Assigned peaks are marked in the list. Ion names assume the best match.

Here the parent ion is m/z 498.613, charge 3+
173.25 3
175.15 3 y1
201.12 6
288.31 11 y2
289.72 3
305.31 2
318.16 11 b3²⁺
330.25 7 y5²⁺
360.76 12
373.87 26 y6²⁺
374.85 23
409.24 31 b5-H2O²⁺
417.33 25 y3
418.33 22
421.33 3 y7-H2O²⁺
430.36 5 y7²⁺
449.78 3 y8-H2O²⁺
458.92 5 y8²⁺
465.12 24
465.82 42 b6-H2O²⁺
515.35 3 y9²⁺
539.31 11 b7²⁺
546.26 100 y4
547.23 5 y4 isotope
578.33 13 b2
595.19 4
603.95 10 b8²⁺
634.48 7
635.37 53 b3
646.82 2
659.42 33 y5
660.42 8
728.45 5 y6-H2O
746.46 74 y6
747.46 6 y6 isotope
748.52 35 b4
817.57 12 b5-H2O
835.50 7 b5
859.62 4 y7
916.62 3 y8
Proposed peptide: [iTRAQ8plex]-C[Carbamidomethyl]LGISLEELR [firm, 99%]
Modifications: an iTRAQ 8-plex tag on the N-terminus and carbamidomethylation on C1
Formula: C57[13C]7H112N17[15N]O20S
Monoisotopic mass: 1492.8226 Da
Intensity explained: 82%
Cleavages seen: 9 of 9
Protein: N-acetylgalactosamine kinase (Galk2, Q5XIG6)
Measured neutral mass: 1492.817 Da
Residues whose order the peaks leave open: none

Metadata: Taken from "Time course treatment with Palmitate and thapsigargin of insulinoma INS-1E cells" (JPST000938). Sample: Rattus rattus. Peptides were produced with trypsin as the protease. The fragmentation method was CID, and the measurements were made on LTQ Orbitrap Velos. Fragment m/z values are accurate only to about 0.5.